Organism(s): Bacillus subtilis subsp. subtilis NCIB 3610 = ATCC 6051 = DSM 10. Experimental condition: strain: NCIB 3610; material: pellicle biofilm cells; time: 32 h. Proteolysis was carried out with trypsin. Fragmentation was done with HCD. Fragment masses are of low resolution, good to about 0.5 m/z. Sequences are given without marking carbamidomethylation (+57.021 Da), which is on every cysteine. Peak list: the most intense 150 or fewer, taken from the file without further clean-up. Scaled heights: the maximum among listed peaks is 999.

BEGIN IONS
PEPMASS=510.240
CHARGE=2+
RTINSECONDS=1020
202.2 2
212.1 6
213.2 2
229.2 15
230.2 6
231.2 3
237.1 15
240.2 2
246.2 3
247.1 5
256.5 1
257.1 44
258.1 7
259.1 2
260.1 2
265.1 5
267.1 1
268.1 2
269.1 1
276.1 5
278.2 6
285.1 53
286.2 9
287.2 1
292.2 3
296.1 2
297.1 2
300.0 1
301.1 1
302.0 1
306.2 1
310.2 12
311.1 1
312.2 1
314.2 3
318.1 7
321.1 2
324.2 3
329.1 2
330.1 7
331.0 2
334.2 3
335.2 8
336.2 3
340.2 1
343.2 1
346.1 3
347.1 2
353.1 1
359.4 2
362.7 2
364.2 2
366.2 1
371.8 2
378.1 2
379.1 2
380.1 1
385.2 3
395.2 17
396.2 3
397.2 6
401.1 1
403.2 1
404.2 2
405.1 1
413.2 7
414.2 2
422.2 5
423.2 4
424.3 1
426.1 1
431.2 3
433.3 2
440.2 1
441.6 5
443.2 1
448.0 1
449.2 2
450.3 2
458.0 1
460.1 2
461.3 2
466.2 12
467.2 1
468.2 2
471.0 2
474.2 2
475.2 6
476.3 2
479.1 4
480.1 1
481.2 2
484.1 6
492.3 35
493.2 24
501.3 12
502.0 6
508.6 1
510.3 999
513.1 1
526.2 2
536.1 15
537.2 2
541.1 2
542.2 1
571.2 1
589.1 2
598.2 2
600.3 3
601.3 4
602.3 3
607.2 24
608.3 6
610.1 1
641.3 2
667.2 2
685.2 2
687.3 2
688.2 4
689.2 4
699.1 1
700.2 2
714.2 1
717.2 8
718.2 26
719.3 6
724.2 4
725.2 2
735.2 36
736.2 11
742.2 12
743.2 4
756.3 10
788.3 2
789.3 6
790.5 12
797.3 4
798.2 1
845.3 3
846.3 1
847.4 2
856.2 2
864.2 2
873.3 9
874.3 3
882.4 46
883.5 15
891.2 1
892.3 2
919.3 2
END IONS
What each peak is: 257.1 = a2, 267.1 = b2-H2O, 285.1 = b2, 318.1 = y3-NH3, 335.2 = y3, 413.2 = b3, 414.2 = b3 M+1, 422.2 = y4, 441.6 = y9++, 466.2 = b4-H2O, 479.1 = y5, 480.1 = y5 M+1, 484.1 = b4, 501.3 = p-H2O++, 536.1 = y6, 537.2 = y6 M+1, 541.1 = b5, 589.1 = y7-H2O, 598.2 = b6, 607.2 = y7, 608.3 = y7 M+1, 667.2 = b7-H2O, 685.2 = b7, 718.2 = y8-NH3, 719.3 = y8-NH3 M+1, 724.2 = b8-H2O, 725.2 = b8-H2O M+1, 735.2 = y8, 736.2 = y8 M+1, 742.2 = b8, 743.2 = b8 M+1, 873.3 = b9, 874.3 = b9 M+1, 882.4 = y9, 883.5 = y9 M+1
Rank 1: HFQAGGSGMK
Probability: 0.99
PTMs: none
Monoisotopic mass: 1018.4654 Da
Bond coverage: 9 of 9
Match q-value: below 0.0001
Taxon: Bacillus subtilis